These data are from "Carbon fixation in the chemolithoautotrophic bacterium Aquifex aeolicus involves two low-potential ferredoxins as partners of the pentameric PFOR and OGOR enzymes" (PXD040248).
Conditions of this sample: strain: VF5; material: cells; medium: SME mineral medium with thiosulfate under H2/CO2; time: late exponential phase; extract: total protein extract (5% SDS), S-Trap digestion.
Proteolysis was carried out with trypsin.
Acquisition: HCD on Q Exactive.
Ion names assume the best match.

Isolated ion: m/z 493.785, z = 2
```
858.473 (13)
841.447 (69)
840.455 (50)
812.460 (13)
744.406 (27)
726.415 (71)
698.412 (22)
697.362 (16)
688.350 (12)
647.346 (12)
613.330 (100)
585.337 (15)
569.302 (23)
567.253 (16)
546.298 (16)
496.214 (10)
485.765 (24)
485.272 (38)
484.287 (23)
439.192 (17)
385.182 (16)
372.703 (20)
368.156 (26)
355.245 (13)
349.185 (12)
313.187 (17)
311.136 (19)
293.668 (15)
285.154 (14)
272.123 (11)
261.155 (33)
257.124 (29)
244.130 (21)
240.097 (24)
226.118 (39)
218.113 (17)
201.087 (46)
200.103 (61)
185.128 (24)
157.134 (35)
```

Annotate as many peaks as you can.
261.155 is y2+ +NK, 355.245 is b3+ +RVV, 484.287 is b4+ +E, 613.330 is b5+ +E, 726.415 is b6+ +L, 840.455 is b7+ +N, 244.130 is y2-NH3+, 585.337 is a5+, 812.460 is a7+, 485.272 is prec-NH3++

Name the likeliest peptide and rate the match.
RVVEELNK
Estimated confidence: firm, 99%

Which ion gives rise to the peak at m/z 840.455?
The signal at m/z 840.455 is annotated b7+: the first 7 residues (RVVEELN), charge 1+.

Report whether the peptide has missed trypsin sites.
After R1; 1 in total.

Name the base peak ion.
At m/z 613.330 the ion is b5+, which denotes the first 5 residues (RVVEE), charge 1+.

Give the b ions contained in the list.
b3, b4, b5, b6 and b7.